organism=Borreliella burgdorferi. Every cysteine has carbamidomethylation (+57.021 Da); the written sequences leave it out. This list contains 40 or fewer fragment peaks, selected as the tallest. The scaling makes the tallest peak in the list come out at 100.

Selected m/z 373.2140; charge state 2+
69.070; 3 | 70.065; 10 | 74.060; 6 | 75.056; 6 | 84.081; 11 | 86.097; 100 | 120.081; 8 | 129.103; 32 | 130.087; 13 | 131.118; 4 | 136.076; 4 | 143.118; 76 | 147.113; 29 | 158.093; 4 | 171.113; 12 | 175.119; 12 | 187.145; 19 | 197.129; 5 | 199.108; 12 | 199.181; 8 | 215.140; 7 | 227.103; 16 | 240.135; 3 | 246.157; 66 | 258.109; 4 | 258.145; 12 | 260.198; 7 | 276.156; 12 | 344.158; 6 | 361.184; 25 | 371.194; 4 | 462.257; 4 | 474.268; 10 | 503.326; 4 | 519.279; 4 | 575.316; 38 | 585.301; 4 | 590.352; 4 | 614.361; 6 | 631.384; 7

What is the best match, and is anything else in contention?
GITIN(deam)AR
Certainty: 99%

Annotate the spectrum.
175.119 is y1; 246.157 is y2; 361.184 is y3; 474.268 is y4; 575.316 is y5; 171.113 is b2; 158.093 is y1-NH3; 344.158 is y3-NH3; 143.118 is a2; 187.145 is int IT-CO; 197.129 is int IT-H2O; 215.140 is int IT; 74.060 is Imm-T; 86.097 is Imm-L/I

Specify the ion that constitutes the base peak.
m/z 86.097 represents Imm-L/I, namely the immonium ion of leucine or isoleucine.

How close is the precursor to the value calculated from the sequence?
From the calculated m/z, 373.2138, an error of +0.6 ppm follows.

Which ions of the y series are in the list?
y1, y2, y3, y4 and y5.

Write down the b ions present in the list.
b2.